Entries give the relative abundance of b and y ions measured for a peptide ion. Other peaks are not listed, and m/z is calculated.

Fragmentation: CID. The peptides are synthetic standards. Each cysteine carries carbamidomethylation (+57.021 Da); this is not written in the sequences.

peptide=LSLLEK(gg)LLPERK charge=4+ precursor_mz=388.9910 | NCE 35
mz[152.111]=2 = y2++
mz[201.123]=13 = b2
mz[265.158]=13 = y4++
mz[303.214]=1 = y2
mz[314.207]=5 = b3
mz[321.700]=4 = y5++
mz[333.210]=8 = y7+++
mz[376.224]=6 = y8+++
mz[378.242]=10 = y6++
mz[399.740]=1 = b6++
mz[413.919]=22 = y9+++
mz[427.292]=2 = b4
mz[432.257]=3 = y3
mz[451.614]=92 = y10+++
mz[456.282]=3 = b7++
mz[469.617]=4 = b11+++
mz[480.624]=100 = y11+++
mz[499.311]=8 = y7++
mz[529.309]=23 = y4
mz[556.334]=2 = b5
mz[563.833]=16 = y8++
mz[620.375]=32 = y9++
mz[798.472]=2 = b6

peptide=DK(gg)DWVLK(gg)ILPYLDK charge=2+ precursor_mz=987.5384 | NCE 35
mz[358.172]=5 = b2
mz[375.224]=8 = y3
mz[473.199]=7 = b3
mz[538.287]=5 = y4
mz[635.340]=100 = y5
mz[659.278]=4 = b4
mz[670.372]=1 = b9++
mz[718.898]=2 = b10++
mz[748.424]=40 = y6
mz[751.443]=2 = y11++
mz[758.347]=17 = b5
mz[800.430]=5 = b11++
mz[808.956]=2 = y12++
mz[856.972]=7 = b12++
mz[861.508]=28 = y7
mz[871.431]=14 = b6
mz[914.486]=9 = b13++
mz[930.025]=57 = y13++
mz[1103.646]=24 = y8
mz[1113.569]=19 = b7
mz[1216.730]=38 = y9
mz[1226.653]=29 = b8
mz[1315.798]=17 = y10
mz[1339.737]=68 = b9
mz[1436.790]=3 = b10
mz[1501.878]=15 = y11
mz[1599.853]=3 = b11
mz[1616.905]=10 = y12
mz[1712.937]=5 = b12
mz[1827.964]=3 = b13

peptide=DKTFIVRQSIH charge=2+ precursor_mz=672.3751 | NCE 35
mz[244.129]=5 = b2
mz[269.161]=4 = y2
mz[345.177]=5 = b3
mz[356.193]=3 = y3
mz[370.214]=1 = y6++
mz[426.756]=2 = y7++
mz[484.251]=3 = y4
mz[492.245]=6 = b4
mz[494.782]=2 = b8++
mz[500.290]=7 = y8++
mz[538.298]=4 = b9++
mz[550.814]=26 = y9++
mz[594.840]=12 = b10++
mz[605.329]=17 = b5
mz[614.862]=53 = y10++
mz[640.353]=40 = y5
mz[704.398]=8 = b6
mz[739.421]=39 = y6
mz[852.505]=26 = y7
mz[860.499]=9 = b7
mz[988.557]=6 = b8
mz[999.573]=29 = y8
mz[1075.589]=8 = b9
mz[1100.621]=22 = y9
mz[1188.674]=100 = b10

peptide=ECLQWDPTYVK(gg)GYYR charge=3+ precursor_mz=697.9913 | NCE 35
mz[290.081]=4 = b2
mz[338.182]=4 = y2
mz[400.706]=22 = y5++
mz[403.165]=3 = b3
mz[450.240]=25 = y6++
mz[501.246]=6 = y3
mz[531.223]=3 = b4
mz[531.772]=22 = y7++
mz[558.267]=35 = y4
mz[582.296]=5 = y8++
mz[630.822]=85 = y9++
mz[688.336]=20 = y10++
mz[717.302]=3 = b5
mz[767.853]=2 = b11++
mz[781.375]=100 = y11++
mz[800.405]=10 = y5
mz[832.329]=10 = b6
mz[845.405]=20 = y12++
mz[899.473]=6 = y6
mz[901.947]=16 = y13++
mz[959.427]=1 = b14++
mz[1030.430]=2 = b8
mz[1062.537]=3 = y7
mz[1193.493]=1 = b9
mz[1260.637]=2 = y9
mz[1292.562]=1 = b10

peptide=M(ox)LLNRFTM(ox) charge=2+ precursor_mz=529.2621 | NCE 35
mz[166.053]=24 = y1
mz[261.127]=58 = b2
mz[267.101]=37 = y2
mz[342.660]=2 = y5++
mz[374.211]=53 = b3
mz[396.215]=5 = b6++
mz[399.202]=10 = y6++
mz[414.169]=12 = y3
mz[455.744]=2 = y7++
mz[488.254]=27 = b4
mz[570.270]=24 = y4
mz[644.355]=10 = b5
mz[684.313]=87 = y5
mz[791.423]=43 = b6
mz[797.397]=100 = y6
mz[892.471]=49 = b7
mz[910.482]=5 = y7

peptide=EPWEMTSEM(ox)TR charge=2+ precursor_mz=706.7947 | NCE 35
mz[276.167]=9 = y2
mz[413.182]=1 = b3
mz[423.202]=18 = y3
mz[542.225]=3 = b4
mz[552.245]=22 = y4
mz[593.747]=42 = y9++
mz[639.277]=82 = y5
mz[642.273]=18 = y10++
mz[673.265]=5 = b5
mz[740.324]=100 = y6
mz[774.313]=2 = b6
mz[871.365]=76 = y7
mz[1000.407]=23 = y8
mz[1186.487]=6 = y9
mz[1238.470]=2 = b10

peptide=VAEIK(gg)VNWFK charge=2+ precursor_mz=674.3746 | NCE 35
mz[294.181]=22 = y2
mz[300.155]=29 = b3
mz[413.239]=15 = b4
mz[468.259]=15 = y6++
mz[480.261]=34 = y3
mz[524.801]=42 = y7++
mz[527.788]=1 = b8++
mz[589.322]=45 = y8++
mz[594.303]=87 = y4
mz[601.322]=1 = b9++
mz[624.840]=48 = y9++
mz[655.377]=41 = b5
mz[693.372]=97 = y5
mz[754.446]=44 = b6
mz[868.489]=19 = b7
mz[935.510]=100 = y6
mz[1048.594]=36 = y7
mz[1054.568]=22 = b8
mz[1177.636]=20 = y8
mz[1201.636]=20 = b9
mz[1248.674]=2 = y9

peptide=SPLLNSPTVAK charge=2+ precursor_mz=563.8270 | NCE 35
mz[185.092]=3 = b2
mz[218.150]=5 = y2
mz[298.176]=27 = b3
mz[317.218]=2 = y3
mz[411.260]=28 = b4
mz[471.785]=10 = y9++
mz[515.319]=13 = y5
mz[520.311]=15 = y10++
mz[525.303]=25 = b5
mz[602.351]=56 = y6
mz[612.335]=4 = b6
mz[716.394]=100 = y7
mz[810.436]=1 = b8
mz[829.478]=30 = y8
mz[909.504]=7 = b9
mz[942.562]=12 = y9
mz[980.541]=4 = b10

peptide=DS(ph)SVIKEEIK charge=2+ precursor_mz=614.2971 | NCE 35
mz[260.197]=49 = y2
mz[355.660]=7 = b6++
mz[370.065]=2 = b3
mz[389.239]=6 = y3
mz[420.181]=2 = b7++
mz[429.768]=2 = y7++
mz[469.133]=6 = b4
mz[473.284]=24 = y8++
mz[484.702]=4 = b8++
mz[518.282]=13 = y4
mz[541.244]=5 = b9++
mz[556.784]=100 = y9++
mz[582.217]=17 = b5
mz[646.377]=12 = y5
mz[710.312]=1 = b6
mz[759.461]=12 = y6
mz[839.355]=3 = b7
mz[858.529]=3 = y7
mz[945.562]=1 = y8
mz[968.397]=19 = b8
mz[1081.481]=11 = b9

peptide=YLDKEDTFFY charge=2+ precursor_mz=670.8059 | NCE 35
mz[277.155]=10 = b2
mz[329.150]=44 = y2
mz[392.182]=8 = b3
mz[475.219]=2 = y7++
mz[476.218]=5 = y3
mz[506.735]=10 = b8++
mz[520.277]=7 = b4
mz[577.266]=6 = y4
mz[580.269]=89 = b9++
mz[589.274]=3 = y9++
mz[649.319]=12 = b5
mz[692.293]=2 = y5
mz[764.346]=12 = b6
mz[821.335]=3 = y6
mz[865.394]=18 = b7
mz[949.430]=6 = y7
mz[1012.462]=100 = b8
mz[1064.457]=34 = y8
mz[1159.531]=57 = b9
mz[1177.541]=2 = y9

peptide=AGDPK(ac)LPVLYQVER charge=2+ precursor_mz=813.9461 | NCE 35
mz[304.162]=2 = y2
mz[403.230]=2 = y3
mz[511.251]=7 = b5
mz[531.289]=4 = y4
mz[624.335]=70 = b6
mz[692.403]=72 = y11++
mz[694.352]=10 = y5
mz[749.917]=4 = y12++
mz[778.428]=1 = y13++
mz[807.436]=6 = y6
mz[933.540]=6 = b9
mz[1003.557]=100 = y8
mz[1096.604]=4 = b10
mz[1116.641]=12 = y9
mz[1224.662]=2 = b11
mz[1323.731]=3 = b12
mz[1452.773]=3 = b13

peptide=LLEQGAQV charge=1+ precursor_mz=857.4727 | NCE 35
mz[356.218]=5 = b3
mz[374.203]=1 = y4
mz[484.277]=28 = b4
mz[502.262]=27 = y5
mz[541.298]=7 = b5
mz[612.335]=62 = b6
mz[631.305]=23 = y6
mz[740.394]=100 = b7
mz[744.389]=2 = y7

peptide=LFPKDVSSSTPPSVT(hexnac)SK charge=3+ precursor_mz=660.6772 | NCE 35
mz[261.160]=8 = b2
mz[358.213]=6 = b3
mz[437.737]=1 = b8++
mz[459.743]=100 = y7++
mz[481.253]=1 = b9++
mz[510.266]=3 = y8++
mz[531.777]=13 = b10++
mz[538.272]=2 = y3
mz[553.782]=1 = y9++
mz[580.303]=3 = b11++
mz[597.298]=1 = y10++
mz[640.814]=1 = y11++
mz[721.880]=2 = b14++
mz[811.910]=1 = y14++
mz[821.425]=7 = y6
mz[860.436]=46 = y15++
mz[874.467]=3 = b8
mz[918.478]=47 = y7
mz[961.499]=3 = b9
mz[1019.526]=1 = y8
mz[1062.547]=36 = b10

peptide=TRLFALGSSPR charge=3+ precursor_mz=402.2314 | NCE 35
mz[175.119]=3 = y1
mz[223.622]=3 = y4++
mz[252.132]=9 = y5++
mz[272.172]=7 = y2
mz[295.176]=10 = b5++
mz[308.674]=11 = y6++
mz[344.193]=2 = y7++
mz[351.719]=100 = b6++
mz[359.204]=10 = y3
mz[371.240]=6 = b3
mz[380.229]=27 = b7++
mz[423.745]=9 = b8++
mz[446.236]=19 = y4
mz[467.261]=7 = b9++
mz[503.257]=54 = y5
mz[515.788]=2 = b10++
mz[518.309]=4 = b4
mz[589.346]=40 = b5
mz[616.341]=2 = y6
mz[702.430]=20 = b6
mz[759.451]=2 = b7